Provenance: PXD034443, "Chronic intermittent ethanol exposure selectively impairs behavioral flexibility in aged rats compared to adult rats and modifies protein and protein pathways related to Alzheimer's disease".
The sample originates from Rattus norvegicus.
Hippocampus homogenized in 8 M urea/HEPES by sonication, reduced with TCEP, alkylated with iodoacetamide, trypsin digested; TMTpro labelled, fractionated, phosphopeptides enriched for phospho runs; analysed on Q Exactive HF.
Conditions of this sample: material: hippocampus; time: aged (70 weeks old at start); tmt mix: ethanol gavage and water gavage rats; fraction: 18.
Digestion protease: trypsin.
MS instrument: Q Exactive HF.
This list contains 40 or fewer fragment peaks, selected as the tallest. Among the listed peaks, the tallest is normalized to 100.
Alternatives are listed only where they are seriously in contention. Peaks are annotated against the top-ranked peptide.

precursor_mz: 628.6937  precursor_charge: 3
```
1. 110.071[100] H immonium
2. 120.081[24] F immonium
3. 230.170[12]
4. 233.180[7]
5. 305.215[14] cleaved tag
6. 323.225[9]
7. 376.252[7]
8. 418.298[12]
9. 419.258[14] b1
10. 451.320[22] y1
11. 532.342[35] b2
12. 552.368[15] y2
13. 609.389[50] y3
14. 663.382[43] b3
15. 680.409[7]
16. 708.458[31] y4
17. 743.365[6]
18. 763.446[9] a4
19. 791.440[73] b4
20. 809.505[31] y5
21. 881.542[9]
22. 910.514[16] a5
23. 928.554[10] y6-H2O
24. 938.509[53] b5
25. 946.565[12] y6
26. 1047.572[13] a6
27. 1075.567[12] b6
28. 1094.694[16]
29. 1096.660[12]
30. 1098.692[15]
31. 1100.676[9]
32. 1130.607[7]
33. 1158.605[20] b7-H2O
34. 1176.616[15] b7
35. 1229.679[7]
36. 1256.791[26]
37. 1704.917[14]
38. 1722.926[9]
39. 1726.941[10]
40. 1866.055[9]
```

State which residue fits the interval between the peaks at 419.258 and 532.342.
With a residue mass of 113.084, leucine or isoleucine (L/I) matches the gap of 113.084.

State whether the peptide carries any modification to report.
Yes, namely a TMTpro tag on the N-terminus and a TMTpro tag on K11.

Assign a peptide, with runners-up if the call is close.
1. (tmtpro)-NLMQFHTVGTK(tmtpro) 99%

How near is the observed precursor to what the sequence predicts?
Expected m/z 628.6934; deviation +0.4 ppm.

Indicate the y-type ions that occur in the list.
y1, y2, y3, y4, y5 and y6.